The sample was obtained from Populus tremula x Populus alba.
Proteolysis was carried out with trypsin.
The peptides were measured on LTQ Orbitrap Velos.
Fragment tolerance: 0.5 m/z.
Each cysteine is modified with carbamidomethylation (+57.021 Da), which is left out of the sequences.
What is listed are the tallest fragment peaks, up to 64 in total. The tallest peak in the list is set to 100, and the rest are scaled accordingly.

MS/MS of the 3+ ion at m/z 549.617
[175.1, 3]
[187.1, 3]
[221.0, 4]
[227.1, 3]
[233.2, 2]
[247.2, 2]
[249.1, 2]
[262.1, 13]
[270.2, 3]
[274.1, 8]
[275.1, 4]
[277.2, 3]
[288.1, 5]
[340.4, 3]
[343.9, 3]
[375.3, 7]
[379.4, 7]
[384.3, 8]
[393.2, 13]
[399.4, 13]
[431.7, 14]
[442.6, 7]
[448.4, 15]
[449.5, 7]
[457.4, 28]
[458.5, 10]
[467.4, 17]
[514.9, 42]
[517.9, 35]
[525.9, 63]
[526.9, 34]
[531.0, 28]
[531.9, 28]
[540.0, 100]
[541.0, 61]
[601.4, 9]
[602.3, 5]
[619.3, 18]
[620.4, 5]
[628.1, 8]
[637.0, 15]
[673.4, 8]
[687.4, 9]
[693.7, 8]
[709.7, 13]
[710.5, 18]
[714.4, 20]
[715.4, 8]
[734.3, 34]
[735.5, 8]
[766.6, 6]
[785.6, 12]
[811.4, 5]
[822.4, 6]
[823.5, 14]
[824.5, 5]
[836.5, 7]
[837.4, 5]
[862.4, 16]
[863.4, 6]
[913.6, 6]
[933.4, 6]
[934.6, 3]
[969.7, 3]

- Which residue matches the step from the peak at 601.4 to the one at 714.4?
  Between the peaks lies a gap of 113.0, matching leucine or isoleucine (L/I), for which the residue mass is 113.1.

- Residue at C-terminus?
  R = arginine.

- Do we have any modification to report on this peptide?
  No modifications to list.

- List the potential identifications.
  IRETTLAQDDEISR
Confidence: 99%

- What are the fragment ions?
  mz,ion
175.1,y1
262.1,y2
270.2,b2
375.3,y3
384.3,b7-H2O 2+
393.2,b7 2+
399.4,b3
431.7,y7 2+
448.4,b8-H2O 2+
457.4,b8 2+
467.4,y8 2+
514.9,b9 2+
601.4,b5
619.3,y5
620.4,y5 M+1
637.0,b11 2+
714.4,b6
715.4,b6 M+1
734.3,y6
735.5,y6 M+1
785.6,b7
862.4,y7
863.4,y7 M+1
913.6,b8
933.4,y8
934.6,y8 M+1

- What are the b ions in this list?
  b2, b3, b5, b6, b7, b8, b9 and b11.

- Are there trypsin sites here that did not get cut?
  Number missed: 1, directly after R2.

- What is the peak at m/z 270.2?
  The signal at m/z 270.2 is annotated b2: the first 2 residues (IR), charge 1+.

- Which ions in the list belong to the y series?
  y1, y2, y3, y5, y6, y7 and y8.